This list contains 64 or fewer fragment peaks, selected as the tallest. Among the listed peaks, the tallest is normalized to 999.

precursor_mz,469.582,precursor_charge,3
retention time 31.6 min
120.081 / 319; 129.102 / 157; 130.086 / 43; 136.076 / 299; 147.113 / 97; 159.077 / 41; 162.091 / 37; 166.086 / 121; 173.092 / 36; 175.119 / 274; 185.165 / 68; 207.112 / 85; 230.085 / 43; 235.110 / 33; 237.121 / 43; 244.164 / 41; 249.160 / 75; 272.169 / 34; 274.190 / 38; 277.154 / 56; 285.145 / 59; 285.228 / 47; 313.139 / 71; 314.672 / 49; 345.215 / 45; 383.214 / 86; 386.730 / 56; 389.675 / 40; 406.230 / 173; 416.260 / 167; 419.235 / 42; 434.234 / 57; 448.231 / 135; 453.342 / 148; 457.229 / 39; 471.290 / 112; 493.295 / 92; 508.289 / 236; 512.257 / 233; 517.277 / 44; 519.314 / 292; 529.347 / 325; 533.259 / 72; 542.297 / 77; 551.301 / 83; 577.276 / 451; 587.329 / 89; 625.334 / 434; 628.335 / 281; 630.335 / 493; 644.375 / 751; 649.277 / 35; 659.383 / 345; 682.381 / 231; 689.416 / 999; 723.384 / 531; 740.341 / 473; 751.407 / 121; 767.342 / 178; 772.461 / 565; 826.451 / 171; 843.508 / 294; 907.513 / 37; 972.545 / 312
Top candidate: FSAEEAKDLIQR
Assignment confidence: 0.99
Molecular formula: C61H99N17O21; Calculated mass: 1405.7201 Da; Bonds covered: 10 of 11; Protein: MPN domain-containing protein (CHLRE_01g016050v5, A0A2K3E5Q8); Location: 1165-1176; Precursor neutral mass: 1405.724 Da
Peak identities:
175.119	y1 +R
416.260	y3 +IQ
529.347	y4 +L
644.375	y5 +D
772.461	y6 +K
843.508	y7 +A
972.545	y8 +E
551.301	y9²⁺ +E
630.335	y11²⁺ +SA
235.110	b2 +FS
542.297	y9-H2O²⁺
207.112	a2
120.081	imm F

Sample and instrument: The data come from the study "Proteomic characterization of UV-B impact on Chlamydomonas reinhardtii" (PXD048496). The analysed material came from Chlamydomonas reinhardtii. Experimental condition: material: cells, membrane-enriched pellet; treatment: control (UV-B blocked); time: 16 h; medium: High Salt Medium. Digest: trypsin. Acquisition instrument: Q Exactive HF.